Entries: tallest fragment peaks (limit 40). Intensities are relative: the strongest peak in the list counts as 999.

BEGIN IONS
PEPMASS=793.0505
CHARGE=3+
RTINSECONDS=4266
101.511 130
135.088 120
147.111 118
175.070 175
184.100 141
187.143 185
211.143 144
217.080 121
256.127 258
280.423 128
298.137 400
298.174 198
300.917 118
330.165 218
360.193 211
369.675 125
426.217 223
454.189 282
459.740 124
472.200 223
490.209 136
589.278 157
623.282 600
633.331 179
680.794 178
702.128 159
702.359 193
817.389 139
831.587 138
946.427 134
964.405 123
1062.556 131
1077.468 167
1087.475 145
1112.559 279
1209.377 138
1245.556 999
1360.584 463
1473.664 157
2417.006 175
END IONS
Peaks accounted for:
426.22	y3 +HNR
817.39	y6 +DYL
946.43	y7 +E
1077.47	y8 +M
1245.56	y10 +PA
623.28	y10^2
1360.58	y11 +D
680.79	y11^2
1473.66	y12 +L
175.07	b2 +SS
490.21	b5 +VDT
589.28	b6 +V
702.36	b7 +I
256.13	b3-H2O
472.20	b5-H2O
217.08	int DT
330.17	int TLD
Assignment: SSVDTVITTLDPAMEDYLHNR
Estimated confidence: firm, 99%
Calculated mass: 2376.1267 Da
Matched intensity: 54%
Bond coverage: 11 of 20
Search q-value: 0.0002
From protein: Protein PRRC1-like (LOC116297465, A0A6P8HYT2)
Residues: 164-184
Measured neutral mass: 2376.130 Da
Order taken from the database: V3-T5, P12-A13, D16-L18, H19-R21

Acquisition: Sample: Actinia fragacea. Sample conditions: extract: SDT buffer protein extract, trypsin digest. Protease used: trypsin. Acquisition instrument: Q Exactive HF.